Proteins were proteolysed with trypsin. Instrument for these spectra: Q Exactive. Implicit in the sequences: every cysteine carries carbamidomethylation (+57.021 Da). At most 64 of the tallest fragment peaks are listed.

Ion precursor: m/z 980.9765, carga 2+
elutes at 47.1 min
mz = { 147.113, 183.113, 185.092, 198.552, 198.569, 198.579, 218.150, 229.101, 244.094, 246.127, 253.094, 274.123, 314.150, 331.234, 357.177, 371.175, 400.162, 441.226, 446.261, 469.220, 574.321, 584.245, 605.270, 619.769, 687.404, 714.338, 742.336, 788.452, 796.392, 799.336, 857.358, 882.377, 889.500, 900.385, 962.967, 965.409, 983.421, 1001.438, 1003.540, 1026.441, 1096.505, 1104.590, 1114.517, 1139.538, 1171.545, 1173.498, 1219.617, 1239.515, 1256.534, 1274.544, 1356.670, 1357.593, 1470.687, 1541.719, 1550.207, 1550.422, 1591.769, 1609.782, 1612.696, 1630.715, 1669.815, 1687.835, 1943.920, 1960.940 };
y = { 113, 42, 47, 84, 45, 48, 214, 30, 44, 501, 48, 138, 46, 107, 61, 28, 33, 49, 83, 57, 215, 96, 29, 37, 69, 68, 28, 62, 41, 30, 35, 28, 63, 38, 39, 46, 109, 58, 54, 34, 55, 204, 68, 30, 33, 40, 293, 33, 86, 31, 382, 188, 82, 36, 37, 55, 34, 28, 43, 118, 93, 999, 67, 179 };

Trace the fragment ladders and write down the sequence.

Converting the precursor at m/z 980.9765 (2+) to neutral mass gives 1959.938 Da.

y fragments, read from the C-terminus, starting with one water and one proton (19.018):
y1 147.113: +128.095 = K
y2 218.150: +71.037 = A
y3 331.234: +113.084 = L/I
y4 446.261: +115.027 = D
y? 574.321: +128.060 = tentatively Q, or A + G, order unknown
y? 687.404: +113.083 = L/I
y? 788.452: +101.048 = T
y? 889.500: +101.048 = T
y? 1003.540: +114.040 = N
y? 1104.590: +101.050 = T
y? 1219.617: +115.027 = D
y? 1356.670: +137.053 = H
y? 1687.835: +331.165 = an unresolved gap
Remaining mass between the last y ion and MH+: 273.11 = tentatively C(+57.02) + L/I, or S + W, order unknown

b series, read from the N-terminus, starting from a proton (1.007):
b2 274.123: +273.116 = tentatively C(+57.02) + L/I, or S + W, order unknown
b3 371.175: +97.052 = P
b5 605.270: +234.095 = tentatively A + Y, or F + S, or H + P, order unknown
b6 742.336: +137.066 = H
b7 857.358: +115.022 = D
b? 1173.498: +316.140 = tentatively C(+57.02) + R, order unknown
b? 1274.544: +101.046 = T
b? 1630.715: +356.171 = an unresolved gap
Last b ion to whole peptide (MH+, less water): 312.22 = possibly R + R

Sequence with mass gaps: [gap 273.116]P[gap 234.095]HDTNTTL[gap 128.060]DLAK. Read L as L or I.

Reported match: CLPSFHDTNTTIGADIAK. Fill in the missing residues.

Gap 273.116 -> C[Carbamidomethyl]L (273.115)
Gap 234.095 -> SF (234.100)
Gap 128.060 -> GA (128.059)
Whole peptide: calculated 1959.936 Da, measured 1959.938.

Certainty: 99%
Annotated peaks:
* 147.113 = y1
* 218.150 = y2
* 331.234 = y3
* 446.261 = y4
* 574.321 = y6
* 687.404 = y7
* 788.452 = y8
* 889.500 = y9
* 1003.540 = y10
* 1104.590 = y11
* 1219.617 = y12
* 1356.670 = y13
* 1687.835 = y16
* 274.123 = b2
* 371.175 = b3
* 605.270 = b5
* 742.336 = b6
* 857.358 = b7
* 1173.498 = b10
* 1274.544 = b11
* 1630.715 = b15
* 1669.815 = y16-H2O
* 1256.534 = b11-H2O
* 1612.696 = b15-H2O
* 246.127 = a2
* 714.338 = a6
* 1960.940 = precursor
* 185.092 = int. PS
* 244.094 = int. GAD
* 253.094 = int. HD
* 357.177 = int. IGAD
* 400.162 = int. FHD
* 469.220 = int. PSFH
* 584.245 = int. PSFHD